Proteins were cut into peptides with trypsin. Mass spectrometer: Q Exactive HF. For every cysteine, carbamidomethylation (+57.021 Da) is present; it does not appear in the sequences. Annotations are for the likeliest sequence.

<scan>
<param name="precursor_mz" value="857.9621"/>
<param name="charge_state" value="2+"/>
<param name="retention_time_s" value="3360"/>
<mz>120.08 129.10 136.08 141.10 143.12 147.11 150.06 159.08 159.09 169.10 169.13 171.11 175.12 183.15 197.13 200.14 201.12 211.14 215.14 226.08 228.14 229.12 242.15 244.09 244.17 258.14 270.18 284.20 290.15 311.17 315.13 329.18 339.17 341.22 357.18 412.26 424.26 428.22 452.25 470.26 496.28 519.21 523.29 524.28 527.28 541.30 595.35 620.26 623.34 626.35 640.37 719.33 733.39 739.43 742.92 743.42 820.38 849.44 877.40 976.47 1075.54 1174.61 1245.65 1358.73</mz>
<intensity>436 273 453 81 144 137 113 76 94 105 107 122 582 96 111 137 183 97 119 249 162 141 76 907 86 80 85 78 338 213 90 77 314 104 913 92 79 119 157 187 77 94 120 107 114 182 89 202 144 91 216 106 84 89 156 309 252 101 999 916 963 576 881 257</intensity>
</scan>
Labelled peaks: 175.12 -> y1 +R | 290.15 -> y2 +D | 519.21 -> y4 +ND | 620.26 -> y5 +T | 719.33 -> y6 +V | 820.38 -> y7 +T | 877.40 -> y8 +G | 976.47 -> y9 +V | 1075.54 -> y10 +V | 1174.61 -> y11 +V | 1245.65 -> y12 +A | 1358.73 -> y13 +I | 244.09 -> b2 +EN | 357.18 -> b3 +L | 470.26 -> b4 +I | 541.30 -> b5 +A | 640.37 -> b6 +V | 739.43 -> b7 +V | 226.08 -> b2-H2O | 339.17 -> b3-H2O | 452.25 -> b4-H2O | 523.29 -> b5-H2O | 524.28 -> b5-NH3 | 623.34 -> b6-NH3 | 329.18 -> a3 | 849.44 -> p-NH3^2 | 143.12 -> internal AV-CO | 159.08 -> internal GT | 171.11 -> internal AV | 200.14 -> internal NL-CO | 201.12 -> internal TV | 228.14 -> internal NL | 258.14 -> internal VGT | 270.18 -> internal AVV | 284.20 -> internal IAV | 341.22 -> internal NLI | 412.26 -> internal NLIA
Peptide call: ENLIAVVVGTVTNDDR, near certain
Elemental formula: C72H123N21O27; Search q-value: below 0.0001; Neutral mass: 1713.910 Da; Residues whose order the peaks leave open: E1-N2, N13-D14